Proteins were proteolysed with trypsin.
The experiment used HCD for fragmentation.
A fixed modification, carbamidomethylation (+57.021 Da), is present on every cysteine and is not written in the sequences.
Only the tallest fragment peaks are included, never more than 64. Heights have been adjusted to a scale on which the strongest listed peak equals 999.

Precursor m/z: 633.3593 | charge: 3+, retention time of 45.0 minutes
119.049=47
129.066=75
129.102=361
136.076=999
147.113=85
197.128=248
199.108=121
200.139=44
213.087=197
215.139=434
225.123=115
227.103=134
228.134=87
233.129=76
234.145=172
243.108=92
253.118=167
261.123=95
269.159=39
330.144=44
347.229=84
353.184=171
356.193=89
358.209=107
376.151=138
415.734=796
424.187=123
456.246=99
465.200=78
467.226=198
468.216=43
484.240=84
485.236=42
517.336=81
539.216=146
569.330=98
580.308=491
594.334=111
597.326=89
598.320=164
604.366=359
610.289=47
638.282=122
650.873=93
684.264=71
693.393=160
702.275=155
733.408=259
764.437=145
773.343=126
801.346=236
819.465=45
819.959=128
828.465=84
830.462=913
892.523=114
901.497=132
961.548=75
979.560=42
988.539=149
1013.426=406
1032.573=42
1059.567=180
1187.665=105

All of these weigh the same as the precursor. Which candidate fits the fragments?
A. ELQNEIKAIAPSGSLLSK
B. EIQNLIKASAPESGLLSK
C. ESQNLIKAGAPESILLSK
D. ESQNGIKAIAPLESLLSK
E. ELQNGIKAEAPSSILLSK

Answer: B (EIQNLIKASAPESGLLSK). Counting the matched b and y ions gives 7 for A, 18 for B, 3 for C, 3 for D and 6 for E.

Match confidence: high, 99%
Annotation: y8+ = 830.462, y8++ = 415.734, b5-H2O+ = 580.308, a2+ = 215.139, y1-H2O+ = 129.102, y6+ = 604.366, y7+ = 733.408, b4-H2O+ = 467.226, y11+ = 1059.567, y2+ = 234.145, b3-H2O+ = 353.184, b5+ = 598.320, b6-H2O+ = 693.393, y10+ = 988.539, y15++ = 764.437, int(PE) = 227.103, y9+ = 901.497, y16-NH3++ = 819.959, int(PE-CO) = 199.108, b2-H2O+ = 225.123, b8-H2O+ = 892.523, y12++ = 594.334, int(KASA) = 358.209, y12+ = 1187.665, y13++ = 650.873, int(QN) = 243.108, int(IQN) = 356.193, int(PESGLL) = 597.326, int(NL) = 228.134, y1+ = 147.113, y16++ = 828.465, int(PESGL) = 484.240, y3+ = 347.229, y5+ = 517.336, y16-H2O++ = 819.465, int(KA) = 200.139, b4+ = 485.236, b9-H2O+ = 979.560